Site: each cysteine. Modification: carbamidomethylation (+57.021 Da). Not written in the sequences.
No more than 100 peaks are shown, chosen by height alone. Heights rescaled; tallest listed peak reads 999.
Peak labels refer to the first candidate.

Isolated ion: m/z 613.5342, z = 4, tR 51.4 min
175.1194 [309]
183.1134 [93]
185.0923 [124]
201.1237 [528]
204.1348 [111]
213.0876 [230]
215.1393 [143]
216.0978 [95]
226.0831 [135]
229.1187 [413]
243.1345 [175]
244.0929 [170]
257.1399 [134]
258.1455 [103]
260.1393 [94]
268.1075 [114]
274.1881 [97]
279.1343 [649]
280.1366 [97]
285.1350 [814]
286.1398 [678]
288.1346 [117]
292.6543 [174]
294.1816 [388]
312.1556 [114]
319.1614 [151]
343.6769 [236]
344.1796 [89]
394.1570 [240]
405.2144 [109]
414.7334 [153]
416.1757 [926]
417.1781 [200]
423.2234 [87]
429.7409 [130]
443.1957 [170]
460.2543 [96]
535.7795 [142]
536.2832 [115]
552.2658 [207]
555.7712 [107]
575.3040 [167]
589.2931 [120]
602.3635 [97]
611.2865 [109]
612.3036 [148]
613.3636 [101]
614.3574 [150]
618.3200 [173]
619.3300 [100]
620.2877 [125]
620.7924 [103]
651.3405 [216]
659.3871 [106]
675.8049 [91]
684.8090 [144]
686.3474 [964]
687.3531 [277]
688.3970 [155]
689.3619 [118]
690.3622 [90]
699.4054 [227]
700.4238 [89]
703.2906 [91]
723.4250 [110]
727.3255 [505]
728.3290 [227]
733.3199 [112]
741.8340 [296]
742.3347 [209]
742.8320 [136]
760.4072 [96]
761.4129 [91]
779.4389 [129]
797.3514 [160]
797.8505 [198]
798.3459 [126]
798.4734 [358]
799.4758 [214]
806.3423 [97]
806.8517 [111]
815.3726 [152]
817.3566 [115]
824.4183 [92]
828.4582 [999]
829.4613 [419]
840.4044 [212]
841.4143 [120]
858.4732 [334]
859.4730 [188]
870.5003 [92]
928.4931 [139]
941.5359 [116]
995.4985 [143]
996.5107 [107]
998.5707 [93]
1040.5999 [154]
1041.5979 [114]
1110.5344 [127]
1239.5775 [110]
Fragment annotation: y(2) +FK at 294.1816 | y(3) +E at 423.2234 | y(4) +E at 552.2658 | y(5) +V at 651.3405 | y(6) +K at 779.4389 | y(8) +TD at 995.4985 | y(9) +D at 1110.5344 | y(9)^2+ at 555.7712 | y(10) +E at 1239.5775 | y(10)^2+ at 620.2877 | y(11)^2+ +E at 684.8090 | y(12)^2+ +N at 741.8340 | b(2) +FH at 285.1350 | b(3) +M at 416.1757 | b(6) +PVD at 727.3255 | b(7) +L at 840.4044 | y(3)-18 at 405.2144 | y(10)-18^2+ at 611.2865 | y(11)-18^2+ at 675.8049 | y(12)-17^2+ at 733.3199 | y(13)-18^2+ at 797.3514 | y(13)-17^2+ at 797.8505 | a(2) at 257.1399 | int PVD at 312.1556 | int MPVD at 443.1957 | b(3) isotope at 417.1781 | y(10)^2+ isotope at 620.7924 | b(6) isotope at 728.3290 | y(12)^2+ isotope at 742.3347 | y(12)^2+ 2nd isotope at 742.8320 | y(13)-17^2+ isotope at 798.3459 | b(7) isotope at 841.4143 | y(8) isotope at 996.5107
Best match: FHMPVDLENEEDTDKVEEFK [0.99]
Precursor mass error: +5.3 ppm
Matched intensity: 34%
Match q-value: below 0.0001
Neutral mass: 2450.108 Da
Order taken from the database: F1-H2, P4-D6, T13-D14, F19-K20

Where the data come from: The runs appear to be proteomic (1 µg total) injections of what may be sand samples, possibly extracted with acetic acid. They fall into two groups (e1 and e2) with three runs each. The protease here was trypsin. Fragmentation by HCD.